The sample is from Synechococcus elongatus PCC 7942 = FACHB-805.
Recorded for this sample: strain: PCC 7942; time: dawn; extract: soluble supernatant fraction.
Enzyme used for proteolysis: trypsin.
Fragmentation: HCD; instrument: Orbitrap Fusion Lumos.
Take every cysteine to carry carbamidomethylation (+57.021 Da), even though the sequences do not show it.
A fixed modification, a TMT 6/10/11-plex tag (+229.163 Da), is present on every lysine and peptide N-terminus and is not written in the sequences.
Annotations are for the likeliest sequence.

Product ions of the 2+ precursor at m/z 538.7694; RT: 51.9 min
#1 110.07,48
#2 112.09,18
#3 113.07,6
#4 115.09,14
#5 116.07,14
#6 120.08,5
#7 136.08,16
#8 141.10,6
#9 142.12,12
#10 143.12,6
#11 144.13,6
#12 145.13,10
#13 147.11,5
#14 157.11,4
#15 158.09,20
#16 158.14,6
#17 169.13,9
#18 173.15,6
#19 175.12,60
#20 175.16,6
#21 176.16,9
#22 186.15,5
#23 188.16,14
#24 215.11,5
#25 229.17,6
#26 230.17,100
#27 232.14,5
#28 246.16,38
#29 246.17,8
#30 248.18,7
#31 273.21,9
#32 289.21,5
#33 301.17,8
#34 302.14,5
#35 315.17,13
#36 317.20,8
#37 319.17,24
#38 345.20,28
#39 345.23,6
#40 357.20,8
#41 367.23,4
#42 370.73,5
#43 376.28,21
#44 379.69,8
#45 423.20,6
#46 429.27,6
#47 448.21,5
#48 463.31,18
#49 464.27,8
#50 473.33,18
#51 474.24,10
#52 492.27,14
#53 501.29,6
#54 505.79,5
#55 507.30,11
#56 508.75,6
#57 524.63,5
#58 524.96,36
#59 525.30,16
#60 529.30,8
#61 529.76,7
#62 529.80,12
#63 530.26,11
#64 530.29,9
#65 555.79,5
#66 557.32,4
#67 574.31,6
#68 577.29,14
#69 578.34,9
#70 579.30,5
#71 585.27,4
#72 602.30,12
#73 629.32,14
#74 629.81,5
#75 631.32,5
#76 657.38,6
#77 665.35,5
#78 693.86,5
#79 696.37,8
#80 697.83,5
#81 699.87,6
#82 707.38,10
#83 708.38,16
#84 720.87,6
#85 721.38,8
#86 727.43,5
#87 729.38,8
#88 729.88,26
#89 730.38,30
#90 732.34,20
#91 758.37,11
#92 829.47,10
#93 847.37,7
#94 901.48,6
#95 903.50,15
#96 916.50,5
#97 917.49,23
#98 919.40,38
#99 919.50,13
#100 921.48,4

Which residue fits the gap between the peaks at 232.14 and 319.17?
Gap of 87.03 observed, consistent with residue mass 87.03 for serine (S).

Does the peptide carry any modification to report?
No.

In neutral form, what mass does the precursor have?
Take the m/z, subtract 1.00728, multiply what remains by 2, and you get 1075.524 Da.

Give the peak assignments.
110.07 imm H
112.09 imm R-NH3
120.08 imm F
157.11 y1-H2O
158.09 y1-NH3
175.12 y1
215.11 y2-NH3
230.17 whole tag
232.14 y2
302.14 y3-NH3
317.20 a1
319.17 y3
345.20 b1
379.69 b4++
423.20 b5++
448.21 y4
464.27 a2
492.27 b2
529.76 parent-H2O++
530.26 parent-NH3++
585.27 y5
629.32 b3
732.34 y6
758.37 b4

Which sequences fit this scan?
DFHESGR
Confidence: confident
Other candidates: -

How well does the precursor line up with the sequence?
Since the calculated m/z is 538.7698, the error works out to -0.7 ppm.

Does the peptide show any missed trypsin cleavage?
None.